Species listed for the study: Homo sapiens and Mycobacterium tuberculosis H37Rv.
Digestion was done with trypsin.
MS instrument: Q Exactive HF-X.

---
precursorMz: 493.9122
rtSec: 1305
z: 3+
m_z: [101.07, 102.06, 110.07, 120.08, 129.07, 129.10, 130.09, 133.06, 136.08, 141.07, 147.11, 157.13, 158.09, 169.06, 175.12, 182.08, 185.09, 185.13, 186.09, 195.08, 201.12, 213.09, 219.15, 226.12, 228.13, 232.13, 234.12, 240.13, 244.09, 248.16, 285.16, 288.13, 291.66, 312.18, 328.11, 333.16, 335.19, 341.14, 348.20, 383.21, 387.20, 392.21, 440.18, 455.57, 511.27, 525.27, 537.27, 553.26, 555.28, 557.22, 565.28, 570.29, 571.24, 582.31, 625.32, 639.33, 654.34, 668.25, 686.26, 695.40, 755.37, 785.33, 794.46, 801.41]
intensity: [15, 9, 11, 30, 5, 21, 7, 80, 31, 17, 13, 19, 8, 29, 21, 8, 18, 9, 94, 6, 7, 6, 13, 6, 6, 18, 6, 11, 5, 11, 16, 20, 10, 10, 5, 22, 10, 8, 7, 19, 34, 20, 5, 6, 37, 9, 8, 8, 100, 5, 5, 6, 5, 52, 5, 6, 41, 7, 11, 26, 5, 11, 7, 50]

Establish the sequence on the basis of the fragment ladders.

With a charge of 3+, the precursor at m/z 493.9122 amounts to 1478.715 Da as a neutral molecule.

We read the y series from the C-terminus, starting from water plus a proton (19.018):
y1 175.12: +156.10 = R
y2 312.18: +137.06 = H
y3 383.21: +71.03 = A
y4 511.27: +128.06 = Q
y5 582.31: +71.04 = A
y6 695.40: +113.09 = L/I
y7 794.46: +99.06 = V
How far from the last y ion to MH+? 685.26 = residues left unassigned

Beginning at a proton (1.007), read the b ions from the N-terminus:
b2 213.09: +212.08 = a gap (could be D + P, in either order)
b3 341.14: +128.05 = Q
b5 557.22: +216.08 = a gap (could be D + T, or E + S, in either order)
b6 686.26: +129.04 = E
b7 785.33: +99.07 = V

Result: [212.08 Da]Q[216.08 Da]EVLAQAHR, incomplete where a mass is shown. Mass does not tell L from I, so L stands for either.

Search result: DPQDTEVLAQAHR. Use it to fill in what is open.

DP weighs 212.080, for the gap of 212.08.
DT weighs 216.075, for the gap of 216.08.
The whole peptide comes to 1478.711 Da, against 1478.715 measured.

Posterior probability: 99%
Ions assigned:
101.07 imm. Q
102.06 imm. E
110.07 imm. H
158.09 y1-NH3
175.12 y1
185.09 a2
195.08 b2-H2O
213.09 b2
291.66 y5++
312.18 y2
341.14 b3
348.20 y6++
383.21 y3
455.57 y12+++
511.27 y4
557.22 b5
565.28 y5-NH3
570.29 y10++
571.24 internal-PQDTE
582.31 y5
625.32 y11-H2O++
668.25 b6-H2O
686.26 b6
695.40 y6
785.33 b7
794.46 y7
Apparently also in the isolation window: ANFVYGSTK (2+, m/z 493.75): y1 147.11, b2 186.09, y2 248.16, b3 333.16, y3 335.19, y4 392.21, y5 555.28, y6 654.34, y7 801.41